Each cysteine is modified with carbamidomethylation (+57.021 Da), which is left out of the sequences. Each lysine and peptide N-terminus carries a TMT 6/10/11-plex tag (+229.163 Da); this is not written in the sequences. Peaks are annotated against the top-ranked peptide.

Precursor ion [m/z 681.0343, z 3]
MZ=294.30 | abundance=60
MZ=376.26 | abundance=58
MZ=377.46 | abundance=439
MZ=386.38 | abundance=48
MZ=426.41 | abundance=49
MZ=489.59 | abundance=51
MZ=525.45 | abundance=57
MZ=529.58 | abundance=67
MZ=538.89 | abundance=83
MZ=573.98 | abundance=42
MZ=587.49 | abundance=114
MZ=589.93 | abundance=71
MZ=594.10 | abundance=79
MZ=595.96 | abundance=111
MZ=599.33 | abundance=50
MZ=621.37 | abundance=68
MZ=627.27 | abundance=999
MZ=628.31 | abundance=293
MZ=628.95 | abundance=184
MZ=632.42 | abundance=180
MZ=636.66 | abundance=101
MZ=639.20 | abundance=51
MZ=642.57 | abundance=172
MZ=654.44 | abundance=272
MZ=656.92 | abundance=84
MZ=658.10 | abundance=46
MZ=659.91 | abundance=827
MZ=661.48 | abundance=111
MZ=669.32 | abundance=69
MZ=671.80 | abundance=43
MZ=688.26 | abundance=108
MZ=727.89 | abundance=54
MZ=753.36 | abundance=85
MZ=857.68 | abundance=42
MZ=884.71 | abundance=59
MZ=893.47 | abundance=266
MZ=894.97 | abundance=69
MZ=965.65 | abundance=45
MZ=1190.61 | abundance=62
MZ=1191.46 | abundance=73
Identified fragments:
y1 376.26
y2 489.59
y3 636.66
y6 965.65
y8 1190.61
y8++ 595.96
b1 587.49
b1++ 294.30
b7++ 639.20
b3-H3PO4++ 377.46
b6-H3PO4++ 525.45
b7-H3PO4++ 589.93
b8-H3PO4++ 654.44
Best match: KPS[+79.9663]PQAEEM[+15.9949]LK
Est. probability: 99%
PTMs: phosphorylation on S3 and oxidation on M9
Theoretical neutral mass: 2040.0935 Da
Precursor error: -6.1 ppm
Bonds covered: 7 of 10
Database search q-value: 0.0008
Source protein: MAD2L1-binding protein (MAD2L1BP, Q15013)
Residues: 100-110
Measured neutral mass: 2040.081 Da
Stretches of unproven order: P2-S3, P4-Q5, A6-E7

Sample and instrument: Species: Homo sapiens. Experimental condition: strain: HEK293T; material: cells; extract: phosphopeptide enrichment (Fe-NTA); fraction: 6. Proteolysis: trypsin. Spectra were recorded on Orbitrap Fusion Lumos using CID fragmentation. Expect fragment mass errors of up to 0.5 m/z.